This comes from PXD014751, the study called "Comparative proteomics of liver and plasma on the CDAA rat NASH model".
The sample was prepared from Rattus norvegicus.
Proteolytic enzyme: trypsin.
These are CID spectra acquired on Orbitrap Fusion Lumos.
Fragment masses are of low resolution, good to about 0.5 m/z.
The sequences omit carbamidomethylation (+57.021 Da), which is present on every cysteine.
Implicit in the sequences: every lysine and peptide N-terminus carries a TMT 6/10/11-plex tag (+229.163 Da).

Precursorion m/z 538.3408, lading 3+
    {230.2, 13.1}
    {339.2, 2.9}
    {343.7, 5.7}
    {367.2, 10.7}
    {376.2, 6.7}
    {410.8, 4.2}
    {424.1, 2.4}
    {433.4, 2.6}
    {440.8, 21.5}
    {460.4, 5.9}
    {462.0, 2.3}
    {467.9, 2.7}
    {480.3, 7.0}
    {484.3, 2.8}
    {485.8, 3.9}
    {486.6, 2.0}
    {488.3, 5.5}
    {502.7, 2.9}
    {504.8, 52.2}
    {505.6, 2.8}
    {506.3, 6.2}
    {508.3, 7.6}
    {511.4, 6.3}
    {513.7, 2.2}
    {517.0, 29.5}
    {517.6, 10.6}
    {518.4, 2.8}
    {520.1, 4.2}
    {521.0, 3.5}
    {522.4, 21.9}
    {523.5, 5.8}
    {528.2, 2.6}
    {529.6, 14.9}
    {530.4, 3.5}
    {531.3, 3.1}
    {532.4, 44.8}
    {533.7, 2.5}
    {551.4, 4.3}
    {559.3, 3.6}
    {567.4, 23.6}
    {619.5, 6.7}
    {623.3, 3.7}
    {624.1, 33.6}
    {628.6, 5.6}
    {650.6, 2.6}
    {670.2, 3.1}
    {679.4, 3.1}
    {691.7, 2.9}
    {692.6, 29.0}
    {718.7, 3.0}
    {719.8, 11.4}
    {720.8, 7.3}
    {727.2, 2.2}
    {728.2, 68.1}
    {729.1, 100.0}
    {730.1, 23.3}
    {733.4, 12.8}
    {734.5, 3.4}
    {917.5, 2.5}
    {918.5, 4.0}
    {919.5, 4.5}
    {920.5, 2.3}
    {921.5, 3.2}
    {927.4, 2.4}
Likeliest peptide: HLAQNSKK 0.99
PTMs: only the fixed ones; Theoretical neutral mass: 1612.0029 Da; Precursor mass error: -1.4 ppm; Share of listed intensity explained: 19%; Bonds covered: 6 of 7; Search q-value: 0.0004; Taxon: Rattus norvegicus; Precursor neutral mass: 1612.001 Da; Termini: one end was not made by the enzyme; Residues the ladder does not order: N5-S6
Peak labels: [(376.2, "y(1)"), (733.4, "y(2)"), (467.9, "y(4)(2+)"), (567.4, "y(6)(2+)"), (624.1, "y(7)(2+)"), (367.2, "b(1)"), (480.3, "b(2)"), (551.4, "b(3)"), (679.4, "b(4)"), (440.8, "b(6)(2+)"), (339.2, "a(1)"), (734.5, "y(2) M+1")]